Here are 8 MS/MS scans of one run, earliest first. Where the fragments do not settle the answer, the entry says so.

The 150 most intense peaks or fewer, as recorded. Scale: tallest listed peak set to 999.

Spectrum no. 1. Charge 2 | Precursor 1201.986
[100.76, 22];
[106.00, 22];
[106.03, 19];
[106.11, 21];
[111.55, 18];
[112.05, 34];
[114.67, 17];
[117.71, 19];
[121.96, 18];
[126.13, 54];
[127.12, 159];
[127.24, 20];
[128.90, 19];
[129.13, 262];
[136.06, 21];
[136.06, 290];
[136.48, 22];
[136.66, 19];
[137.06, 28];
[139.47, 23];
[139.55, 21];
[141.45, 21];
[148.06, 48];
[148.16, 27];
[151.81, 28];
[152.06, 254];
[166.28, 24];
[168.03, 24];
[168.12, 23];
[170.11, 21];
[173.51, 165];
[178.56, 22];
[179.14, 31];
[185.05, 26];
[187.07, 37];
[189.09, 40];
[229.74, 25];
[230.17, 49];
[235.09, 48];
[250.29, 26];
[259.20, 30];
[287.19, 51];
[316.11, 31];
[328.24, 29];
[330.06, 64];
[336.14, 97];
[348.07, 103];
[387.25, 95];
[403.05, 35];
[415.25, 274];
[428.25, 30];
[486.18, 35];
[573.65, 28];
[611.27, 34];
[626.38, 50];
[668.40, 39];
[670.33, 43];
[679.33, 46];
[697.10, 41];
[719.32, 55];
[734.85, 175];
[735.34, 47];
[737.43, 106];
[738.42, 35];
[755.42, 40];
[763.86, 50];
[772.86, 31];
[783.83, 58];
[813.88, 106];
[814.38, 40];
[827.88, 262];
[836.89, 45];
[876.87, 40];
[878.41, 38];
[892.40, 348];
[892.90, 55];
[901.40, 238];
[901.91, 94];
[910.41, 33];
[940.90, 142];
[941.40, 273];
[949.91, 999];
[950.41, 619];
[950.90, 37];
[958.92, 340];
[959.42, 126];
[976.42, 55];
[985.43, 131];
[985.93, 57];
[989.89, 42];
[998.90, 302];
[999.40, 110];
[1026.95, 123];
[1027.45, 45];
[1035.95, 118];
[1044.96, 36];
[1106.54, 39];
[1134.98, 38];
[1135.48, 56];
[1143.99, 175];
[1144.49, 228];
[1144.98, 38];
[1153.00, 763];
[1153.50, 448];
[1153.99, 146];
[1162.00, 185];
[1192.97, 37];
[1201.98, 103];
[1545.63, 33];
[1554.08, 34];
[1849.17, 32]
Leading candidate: (tmt)-GQPRS(ph)QEESEEGEEDATSE [50%]; else (tmt)-GQPRSQEES(ph)EEGEEDATSE [50%]
The peaks do not settle the modification site.
Protein: Secretogranin-1 (CHGB, P05060)
Fragment ions for the leading candidate: reporter = 126.13, reporter = 127.12, reporter = 129.13, y1 = 148.06, EG internal = 187.07, TS internal = 189.09, whole tag = 230.17, y2 = 235.09, a1 = 259.20, b1 = 287.19, EEG internal = 316.11, y3 = 336.14, a2 = 387.25, b2 = 415.25, b4 = 668.40, b10-98^2 = 670.33, b10^2 = 719.32, b11-98^2 = 734.85, b11-98^2+i = 735.34, b5-98 = 737.43, b11^2 = 783.83, b13-98^2 = 827.88, b13^2 = 876.87, b14-98^2 = 892.40, b14-98^2+i = 892.90, b14^2 = 941.40, b15-98^2 = 949.91, b15-98^2+i = 950.41, b16-98^2 = 985.43, b16-98^2+i = 985.93, b15-18^2 = 989.89, b15^2 = 998.90, b15^2+i = 999.40, b17-98^2 = 1035.95, parent-98^2 = 1153.00, parent-98^2+i = 1153.50, parent-98^2+2i = 1153.99, parent-18^2 = 1192.97, parent^2 = 1201.98

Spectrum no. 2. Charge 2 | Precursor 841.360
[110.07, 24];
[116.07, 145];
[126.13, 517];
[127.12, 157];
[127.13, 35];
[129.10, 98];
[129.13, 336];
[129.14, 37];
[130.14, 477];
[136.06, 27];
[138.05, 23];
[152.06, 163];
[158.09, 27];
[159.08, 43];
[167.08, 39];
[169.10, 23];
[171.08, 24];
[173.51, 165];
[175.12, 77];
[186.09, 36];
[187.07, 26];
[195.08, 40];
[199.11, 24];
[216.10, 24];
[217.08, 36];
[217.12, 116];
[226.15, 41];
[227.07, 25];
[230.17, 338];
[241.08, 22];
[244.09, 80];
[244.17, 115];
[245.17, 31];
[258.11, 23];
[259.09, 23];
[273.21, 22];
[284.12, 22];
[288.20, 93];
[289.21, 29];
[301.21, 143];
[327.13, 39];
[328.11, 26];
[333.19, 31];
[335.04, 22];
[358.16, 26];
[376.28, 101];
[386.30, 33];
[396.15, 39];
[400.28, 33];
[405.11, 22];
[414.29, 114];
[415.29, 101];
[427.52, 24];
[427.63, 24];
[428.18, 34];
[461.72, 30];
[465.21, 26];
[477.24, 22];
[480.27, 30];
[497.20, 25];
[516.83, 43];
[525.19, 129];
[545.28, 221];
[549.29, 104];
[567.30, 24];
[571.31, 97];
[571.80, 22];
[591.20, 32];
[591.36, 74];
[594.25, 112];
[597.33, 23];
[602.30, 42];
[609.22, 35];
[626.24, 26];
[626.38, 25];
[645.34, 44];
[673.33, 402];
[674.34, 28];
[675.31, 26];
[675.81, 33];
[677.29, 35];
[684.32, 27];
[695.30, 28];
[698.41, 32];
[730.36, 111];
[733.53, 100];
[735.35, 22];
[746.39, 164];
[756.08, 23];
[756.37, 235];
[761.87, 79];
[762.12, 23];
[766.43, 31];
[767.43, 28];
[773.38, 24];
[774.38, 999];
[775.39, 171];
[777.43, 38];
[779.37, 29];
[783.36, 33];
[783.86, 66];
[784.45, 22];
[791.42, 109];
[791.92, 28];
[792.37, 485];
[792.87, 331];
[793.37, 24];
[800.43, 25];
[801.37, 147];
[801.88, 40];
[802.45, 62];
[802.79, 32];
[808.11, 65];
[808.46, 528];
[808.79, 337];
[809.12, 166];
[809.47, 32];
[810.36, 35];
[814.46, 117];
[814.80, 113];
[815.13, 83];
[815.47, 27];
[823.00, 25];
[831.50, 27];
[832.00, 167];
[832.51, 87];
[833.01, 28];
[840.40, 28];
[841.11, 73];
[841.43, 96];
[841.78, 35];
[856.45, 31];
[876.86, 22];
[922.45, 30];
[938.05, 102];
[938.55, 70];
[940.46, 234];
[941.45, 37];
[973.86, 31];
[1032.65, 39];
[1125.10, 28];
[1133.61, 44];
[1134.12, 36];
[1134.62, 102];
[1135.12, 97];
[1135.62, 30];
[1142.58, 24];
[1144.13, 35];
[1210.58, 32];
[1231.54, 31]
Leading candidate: (tmt)-AEDGATPS(ph)PSNETP [95%]; else (tmt)-AEDGATPSPS(ph)NETP [5%]
The peaks do not settle the modification site.
Bond coverage: 7 of 13 | Protein: Myristoylated alanine-rich C-kinase substrate (MARCKS, P29966)
Fragment ions for the leading candidate: y1 = 116.07, reporter = 126.13, reporter = 127.12, reporter = 127.13, reporter = 129.13, reporter = 129.14, reporter = 130.14, y2-18 = 199.11, y2 = 217.12, whole tag = 230.17, DGA internal = 244.09, a1 = 273.21, b1 = 301.21, PSNE internal = 428.18, b3 = 545.28, b4 = 602.30, a5 = 645.34, b5 = 673.33, b5+i = 674.34, a6 = 746.39, b6-18 = 756.37, b6 = 774.38, b6+i = 775.39, parent-98^2 = 792.37, parent-98^2+i = 792.87, parent-98^2+2i = 793.37, y8-98 = 810.36, b8-98 = 940.46

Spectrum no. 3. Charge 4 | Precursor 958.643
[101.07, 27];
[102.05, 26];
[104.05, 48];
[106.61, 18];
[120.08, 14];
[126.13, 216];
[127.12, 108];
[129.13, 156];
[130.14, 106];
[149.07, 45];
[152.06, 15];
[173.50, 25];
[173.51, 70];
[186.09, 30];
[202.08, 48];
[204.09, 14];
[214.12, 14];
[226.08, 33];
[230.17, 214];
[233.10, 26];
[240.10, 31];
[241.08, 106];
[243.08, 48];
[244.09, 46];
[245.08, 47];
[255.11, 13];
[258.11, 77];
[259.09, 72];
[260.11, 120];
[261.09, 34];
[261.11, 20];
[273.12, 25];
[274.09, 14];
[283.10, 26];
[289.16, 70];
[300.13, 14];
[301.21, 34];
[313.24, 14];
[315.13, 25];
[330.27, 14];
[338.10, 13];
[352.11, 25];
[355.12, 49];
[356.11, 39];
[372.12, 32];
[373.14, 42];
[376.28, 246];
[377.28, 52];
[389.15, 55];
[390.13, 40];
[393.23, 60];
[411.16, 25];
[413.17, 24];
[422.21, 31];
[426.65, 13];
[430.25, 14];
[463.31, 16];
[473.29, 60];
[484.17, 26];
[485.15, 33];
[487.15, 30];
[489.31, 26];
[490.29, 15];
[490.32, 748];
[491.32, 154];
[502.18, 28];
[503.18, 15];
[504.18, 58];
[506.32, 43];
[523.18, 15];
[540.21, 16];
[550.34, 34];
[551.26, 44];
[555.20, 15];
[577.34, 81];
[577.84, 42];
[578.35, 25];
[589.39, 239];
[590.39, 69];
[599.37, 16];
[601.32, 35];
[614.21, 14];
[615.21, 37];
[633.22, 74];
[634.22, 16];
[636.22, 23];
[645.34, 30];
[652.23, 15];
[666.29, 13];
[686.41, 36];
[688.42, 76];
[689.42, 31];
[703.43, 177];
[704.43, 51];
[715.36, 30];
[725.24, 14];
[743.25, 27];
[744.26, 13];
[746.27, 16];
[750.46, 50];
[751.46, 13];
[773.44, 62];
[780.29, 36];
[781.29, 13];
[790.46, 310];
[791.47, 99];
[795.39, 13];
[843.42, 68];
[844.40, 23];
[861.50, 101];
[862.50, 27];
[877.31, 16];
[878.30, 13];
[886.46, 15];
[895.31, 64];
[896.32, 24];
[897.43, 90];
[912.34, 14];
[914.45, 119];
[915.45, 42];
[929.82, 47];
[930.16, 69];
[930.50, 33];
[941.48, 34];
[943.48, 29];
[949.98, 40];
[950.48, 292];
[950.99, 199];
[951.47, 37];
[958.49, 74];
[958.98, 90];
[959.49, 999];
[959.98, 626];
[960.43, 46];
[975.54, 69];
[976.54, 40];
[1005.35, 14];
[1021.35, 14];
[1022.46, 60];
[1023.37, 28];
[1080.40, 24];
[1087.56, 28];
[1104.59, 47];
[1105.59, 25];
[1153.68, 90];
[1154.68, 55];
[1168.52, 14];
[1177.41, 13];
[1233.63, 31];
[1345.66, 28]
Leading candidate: MQEDEFDQGNQEQEDNSNAEMEEENASNVNK(tmt) [99%]
Bond coverage: 17 of 30 | Protein: SPARC-like protein 1 (SPARCL1, Q14515)
Fragment ions: imm(Q) = 101.07, imm(E) = 102.05, imm(M) = 104.05, imm(F) = 120.08, reporter = 126.13, reporter = 127.12, reporter = 129.13, reporter = 130.14, QG internal = 186.09, NS internal = 202.08, NV internal = 214.12, whole tag = 230.17, EM-28 internal = 233.10, QE-18 internal = 240.10, EE-18 internal = 241.08, b2-17 = 243.08, DQ internal = 244.09, ED internal = 245.08, SNA-18 internal = 255.11, QE internal = 258.11, EE internal = 259.09, b2 = 260.11, EM internal = 261.09, b2+i = 261.11, SNA internal = 273.12, QGN internal = 300.13, NAE internal = 315.13, QED-18 internal = 355.12, b3-17 = 372.12, QED internal = 373.14, y1 = 376.28, y1+i = 377.28, b3 = 389.15, EME internal = 390.13, y2-17 = 473.29, b4-17 = 487.15, y2 = 490.32, y2+i = 491.32, QEDE internal = 502.18, QEDE internal+i = 503.18, b4 = 504.18, y3 = 589.39, y3+i = 590.39, b5-18 = 615.21, b5 = 633.22, b5+i = 634.22, y4-17 = 686.41, y4 = 703.43, y4+i = 704.43, y5-17 = 773.44, b6 = 780.29, b6+i = 781.29, y5 = 790.46, y5+i = 791.47, y6 = 861.50, y6+i = 862.50, b7-18 = 877.31, b7 = 895.31, b7+i = 896.32, y7 = 975.54, y7+i = 976.54, b8-18 = 1005.35, b8 = 1023.37, b9 = 1080.40, y8-17 = 1087.56, y8 = 1104.59, y8+i = 1105.59, b10-17 = 1177.41, y9 = 1233.63

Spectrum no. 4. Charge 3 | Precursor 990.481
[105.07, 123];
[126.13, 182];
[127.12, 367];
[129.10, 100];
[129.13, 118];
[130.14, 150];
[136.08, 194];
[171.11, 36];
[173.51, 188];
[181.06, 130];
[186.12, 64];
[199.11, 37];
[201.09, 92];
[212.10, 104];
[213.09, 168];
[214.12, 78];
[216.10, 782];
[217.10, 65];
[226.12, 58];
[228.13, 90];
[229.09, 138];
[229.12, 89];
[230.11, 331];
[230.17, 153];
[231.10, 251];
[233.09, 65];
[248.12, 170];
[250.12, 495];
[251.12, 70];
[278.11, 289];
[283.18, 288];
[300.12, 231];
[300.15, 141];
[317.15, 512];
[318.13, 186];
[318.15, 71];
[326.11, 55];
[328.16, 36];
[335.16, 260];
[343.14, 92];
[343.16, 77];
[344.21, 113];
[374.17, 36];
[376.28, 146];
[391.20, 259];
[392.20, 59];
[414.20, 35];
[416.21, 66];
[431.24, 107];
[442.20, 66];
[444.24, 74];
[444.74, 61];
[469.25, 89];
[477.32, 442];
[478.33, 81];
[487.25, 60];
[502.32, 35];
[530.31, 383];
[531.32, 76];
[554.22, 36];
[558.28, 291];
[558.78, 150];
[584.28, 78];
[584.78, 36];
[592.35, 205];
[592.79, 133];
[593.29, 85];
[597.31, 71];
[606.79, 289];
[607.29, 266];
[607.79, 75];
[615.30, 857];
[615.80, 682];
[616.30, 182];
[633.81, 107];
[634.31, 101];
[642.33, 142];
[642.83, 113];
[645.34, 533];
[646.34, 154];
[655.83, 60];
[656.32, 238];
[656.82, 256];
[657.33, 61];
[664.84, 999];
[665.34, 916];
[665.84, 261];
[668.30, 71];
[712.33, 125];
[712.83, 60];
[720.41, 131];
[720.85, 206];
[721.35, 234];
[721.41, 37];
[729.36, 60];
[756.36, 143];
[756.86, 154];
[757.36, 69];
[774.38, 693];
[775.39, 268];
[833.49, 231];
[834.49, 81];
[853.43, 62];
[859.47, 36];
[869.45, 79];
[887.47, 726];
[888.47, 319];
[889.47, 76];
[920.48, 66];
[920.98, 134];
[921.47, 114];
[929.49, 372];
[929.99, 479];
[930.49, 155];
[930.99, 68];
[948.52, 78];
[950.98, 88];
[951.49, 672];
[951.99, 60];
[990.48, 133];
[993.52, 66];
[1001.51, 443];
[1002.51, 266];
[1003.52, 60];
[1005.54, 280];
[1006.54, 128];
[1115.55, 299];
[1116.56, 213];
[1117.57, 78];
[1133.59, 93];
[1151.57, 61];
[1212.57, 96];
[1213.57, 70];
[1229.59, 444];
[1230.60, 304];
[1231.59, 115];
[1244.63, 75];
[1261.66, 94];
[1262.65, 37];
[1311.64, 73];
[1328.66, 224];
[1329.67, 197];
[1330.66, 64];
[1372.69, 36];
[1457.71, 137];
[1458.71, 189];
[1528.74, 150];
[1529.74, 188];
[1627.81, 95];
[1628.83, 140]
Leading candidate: none found

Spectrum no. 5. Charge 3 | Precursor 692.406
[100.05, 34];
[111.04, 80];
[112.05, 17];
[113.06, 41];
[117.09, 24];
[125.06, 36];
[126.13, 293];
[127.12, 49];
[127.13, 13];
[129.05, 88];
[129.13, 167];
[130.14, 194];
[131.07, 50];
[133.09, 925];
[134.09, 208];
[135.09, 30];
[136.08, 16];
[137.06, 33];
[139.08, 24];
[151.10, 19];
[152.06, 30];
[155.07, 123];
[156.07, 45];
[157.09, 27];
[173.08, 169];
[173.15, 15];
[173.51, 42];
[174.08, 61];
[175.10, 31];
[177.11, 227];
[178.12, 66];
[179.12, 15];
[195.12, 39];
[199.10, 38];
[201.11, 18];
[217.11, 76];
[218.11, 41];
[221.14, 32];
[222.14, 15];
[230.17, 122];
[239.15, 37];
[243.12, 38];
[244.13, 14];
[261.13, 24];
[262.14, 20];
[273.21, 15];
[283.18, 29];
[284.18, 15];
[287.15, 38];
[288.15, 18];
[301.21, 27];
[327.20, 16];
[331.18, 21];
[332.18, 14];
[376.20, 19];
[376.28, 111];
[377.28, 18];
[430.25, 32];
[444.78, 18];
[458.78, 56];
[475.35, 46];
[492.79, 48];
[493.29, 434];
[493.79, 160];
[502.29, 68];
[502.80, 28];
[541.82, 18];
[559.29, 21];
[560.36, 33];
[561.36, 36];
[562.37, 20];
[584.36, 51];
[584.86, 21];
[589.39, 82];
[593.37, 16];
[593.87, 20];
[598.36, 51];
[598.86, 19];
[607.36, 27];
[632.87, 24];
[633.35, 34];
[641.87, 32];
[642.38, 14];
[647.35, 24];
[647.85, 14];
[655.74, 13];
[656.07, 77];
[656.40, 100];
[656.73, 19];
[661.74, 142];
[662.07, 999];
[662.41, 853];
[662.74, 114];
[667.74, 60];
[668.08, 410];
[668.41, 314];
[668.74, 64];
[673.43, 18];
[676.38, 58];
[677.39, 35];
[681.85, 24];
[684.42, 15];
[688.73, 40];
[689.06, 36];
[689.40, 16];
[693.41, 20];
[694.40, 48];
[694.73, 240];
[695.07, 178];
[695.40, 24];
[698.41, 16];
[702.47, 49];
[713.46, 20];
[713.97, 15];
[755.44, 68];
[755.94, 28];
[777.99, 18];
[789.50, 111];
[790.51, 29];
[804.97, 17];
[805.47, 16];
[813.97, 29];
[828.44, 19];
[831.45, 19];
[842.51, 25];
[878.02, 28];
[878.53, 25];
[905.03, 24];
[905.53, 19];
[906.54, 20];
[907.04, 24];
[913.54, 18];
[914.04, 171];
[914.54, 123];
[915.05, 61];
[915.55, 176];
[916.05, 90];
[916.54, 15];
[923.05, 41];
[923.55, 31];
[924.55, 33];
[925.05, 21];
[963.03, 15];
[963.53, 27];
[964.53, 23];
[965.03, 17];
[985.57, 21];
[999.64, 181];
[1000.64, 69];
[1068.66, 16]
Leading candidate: not identified

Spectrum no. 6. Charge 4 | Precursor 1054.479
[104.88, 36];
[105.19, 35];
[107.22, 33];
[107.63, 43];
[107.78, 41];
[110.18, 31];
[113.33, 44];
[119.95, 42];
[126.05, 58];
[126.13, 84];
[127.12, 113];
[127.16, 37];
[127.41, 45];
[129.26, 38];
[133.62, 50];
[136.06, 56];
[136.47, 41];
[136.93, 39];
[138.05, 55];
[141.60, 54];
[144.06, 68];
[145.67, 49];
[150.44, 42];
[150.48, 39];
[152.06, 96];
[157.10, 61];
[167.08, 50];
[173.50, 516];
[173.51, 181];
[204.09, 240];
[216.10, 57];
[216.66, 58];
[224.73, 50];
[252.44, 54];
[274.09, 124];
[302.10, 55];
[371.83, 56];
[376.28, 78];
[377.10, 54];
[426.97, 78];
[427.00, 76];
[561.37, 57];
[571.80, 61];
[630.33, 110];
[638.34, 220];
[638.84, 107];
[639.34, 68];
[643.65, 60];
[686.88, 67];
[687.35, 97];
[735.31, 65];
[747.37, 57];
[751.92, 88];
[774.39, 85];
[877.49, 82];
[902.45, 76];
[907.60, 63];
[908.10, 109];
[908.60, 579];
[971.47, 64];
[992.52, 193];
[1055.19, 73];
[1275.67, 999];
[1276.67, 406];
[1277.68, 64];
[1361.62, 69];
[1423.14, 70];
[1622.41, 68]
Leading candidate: (tmt)-GDVEGSQSQDEGEGSGESERGSGSQ(deam)SSVPSVDQFTGVGIR [35%]; else (tmt)-GDVEGSQSQ(deam)DEGEGSGESERGSGSQSSVPSVDQFTGVGIR [15%]; else (tmt)-GDVEGSQSQDEGEGSGESERGSGSQSSVPSVDQFTGVGIR picked at isotope +1 [5%]
The extra dalton could be deamidation or an isotope peak.
Fragment ions for the leading candidate: reporter = 126.13, reporter = 127.12, DEG internal = 302.10, b4 = 630.33, y12^2 = 638.34, y12^2+i = 638.84, y12^2+2i = 639.34, b5 = 687.35, b6 = 774.39, y8 = 877.49, b7 = 902.45, b8-18 = 971.47, y9 = 992.52, y12 = 1275.67, y12+i = 1276.67, y12+2i = 1277.68

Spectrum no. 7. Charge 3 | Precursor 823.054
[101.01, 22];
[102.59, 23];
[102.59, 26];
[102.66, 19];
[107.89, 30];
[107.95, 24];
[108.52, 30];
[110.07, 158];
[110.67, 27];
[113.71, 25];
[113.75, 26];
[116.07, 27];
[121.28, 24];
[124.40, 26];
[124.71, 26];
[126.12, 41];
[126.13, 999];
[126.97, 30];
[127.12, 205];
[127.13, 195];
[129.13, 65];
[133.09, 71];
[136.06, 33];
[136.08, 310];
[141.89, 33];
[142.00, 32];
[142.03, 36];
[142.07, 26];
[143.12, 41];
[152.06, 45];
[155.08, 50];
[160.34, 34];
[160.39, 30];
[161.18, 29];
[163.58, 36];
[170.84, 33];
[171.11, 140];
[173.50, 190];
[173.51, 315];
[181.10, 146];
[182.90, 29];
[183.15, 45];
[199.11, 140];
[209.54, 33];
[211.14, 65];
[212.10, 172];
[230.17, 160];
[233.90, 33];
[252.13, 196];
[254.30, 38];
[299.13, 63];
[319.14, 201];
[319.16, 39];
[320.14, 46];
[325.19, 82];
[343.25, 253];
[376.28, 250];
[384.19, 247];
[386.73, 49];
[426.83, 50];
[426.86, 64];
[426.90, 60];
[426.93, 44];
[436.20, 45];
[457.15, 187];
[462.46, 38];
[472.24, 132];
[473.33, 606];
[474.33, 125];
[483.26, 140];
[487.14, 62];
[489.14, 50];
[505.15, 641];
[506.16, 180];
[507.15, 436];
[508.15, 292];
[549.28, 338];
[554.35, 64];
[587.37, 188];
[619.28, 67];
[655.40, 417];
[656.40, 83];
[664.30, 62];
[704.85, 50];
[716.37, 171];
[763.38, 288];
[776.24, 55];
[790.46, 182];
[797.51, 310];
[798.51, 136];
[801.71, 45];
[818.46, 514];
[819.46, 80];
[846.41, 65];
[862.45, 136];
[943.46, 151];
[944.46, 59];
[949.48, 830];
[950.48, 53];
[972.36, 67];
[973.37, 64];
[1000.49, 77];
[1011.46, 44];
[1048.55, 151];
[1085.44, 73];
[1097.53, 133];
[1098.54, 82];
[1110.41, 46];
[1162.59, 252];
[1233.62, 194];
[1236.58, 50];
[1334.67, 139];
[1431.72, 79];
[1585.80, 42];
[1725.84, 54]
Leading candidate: (tmt)-LPNTYPNS(ph)SSPGPGGLGGSVHY [40%]; else (tmt)-LPNTYPNSSS(ph)PGPGGLGGSVHY [30%]; else (tmt)-LPNTYPNSS(ph)SPGPGGLGGSVHY [20%]
The peaks do not settle the modification site.
Protein: Dedicator of cytokinesis protein 7 (DOCK7, Q96N67)
Fragment ions for the leading candidate: imm(H) = 110.07, reporter = 126.12, reporter = 126.13, reporter = 127.12, reporter = 127.13, reporter = 129.13, imm(Y) = 136.08, GPG internal = 212.10, whole tag = 230.17, PGP internal = 252.13, y2 = 319.14, y2+i = 320.14, PGGL internal = 325.19, b1 = 343.25, y10^2 = 472.24, b3 = 554.35, y6 = 619.28, b4 = 655.40, b4+i = 656.40, a5 = 790.46, b5 = 818.46, b5+i = 819.46, y9 = 846.41, y10 = 943.46, y10+i = 944.46, y11 = 1000.49, y12 = 1097.53, y12+i = 1098.54

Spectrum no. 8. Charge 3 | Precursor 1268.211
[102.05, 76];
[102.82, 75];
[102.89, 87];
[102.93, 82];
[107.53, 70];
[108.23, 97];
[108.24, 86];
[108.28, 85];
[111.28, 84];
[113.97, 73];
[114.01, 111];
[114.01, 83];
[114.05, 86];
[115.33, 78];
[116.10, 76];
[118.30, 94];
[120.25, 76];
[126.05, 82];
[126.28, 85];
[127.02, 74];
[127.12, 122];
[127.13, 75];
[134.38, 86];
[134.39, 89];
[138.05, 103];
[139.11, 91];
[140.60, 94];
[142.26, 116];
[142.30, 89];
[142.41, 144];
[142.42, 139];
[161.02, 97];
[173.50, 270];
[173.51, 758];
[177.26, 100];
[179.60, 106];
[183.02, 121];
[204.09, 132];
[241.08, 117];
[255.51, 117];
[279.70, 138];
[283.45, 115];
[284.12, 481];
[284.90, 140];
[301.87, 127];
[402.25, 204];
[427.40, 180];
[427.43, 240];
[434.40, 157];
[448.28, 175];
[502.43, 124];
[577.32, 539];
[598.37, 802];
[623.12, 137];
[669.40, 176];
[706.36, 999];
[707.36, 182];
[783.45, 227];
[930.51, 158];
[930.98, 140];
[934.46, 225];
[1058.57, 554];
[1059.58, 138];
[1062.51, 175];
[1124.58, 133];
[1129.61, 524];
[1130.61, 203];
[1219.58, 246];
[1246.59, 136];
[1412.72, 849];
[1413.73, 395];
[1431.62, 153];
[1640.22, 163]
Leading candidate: (tmt)-FAEEPMQS(ph)DSEDGEEEEAAPADAGAFNAPVINR [50%]; else (tmt)-FAEEPMQSDS(ph)EDGEEEEAAPADAGAFNAPVINR [40%]
The peaks do not settle the modification site.
Protein: cAMP-dependent protein kinase type II-beta regulatory subunit (PRKAR2B, P31323)
Fragment ions for the leading candidate: reporter = 127.12, reporter = 127.13, PAD internal = 284.12, y3 = 402.25, b2 = 448.28, b3 = 577.32, y5 = 598.37, y6 = 669.40, b4 = 706.36, b4+i = 707.36, y7 = 783.45, y8 = 930.51, b6 = 934.46, y10 = 1058.57, y10+i = 1059.58, b7 = 1062.51, y11 = 1129.61, y11+i = 1130.61, y14 = 1412.72, y14+i = 1413.73

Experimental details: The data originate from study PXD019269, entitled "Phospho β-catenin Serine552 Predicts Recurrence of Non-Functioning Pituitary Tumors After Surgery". Origin (species): Homo sapiens. Conditions of this sample: material: pituitary tumour tissue; clinical group: non-functioning pituitary tumour; extract: TiO2 phosphopeptide enrichment; tmt channels: non-invasive/non-recurrent (126), invasive (127, 129), recurrent (130); fraction: bRPLC fraction 6. Enzymatic digestion was performed using trypsin. Spectra from LTQ Orbitrap, fragmentation method HCD.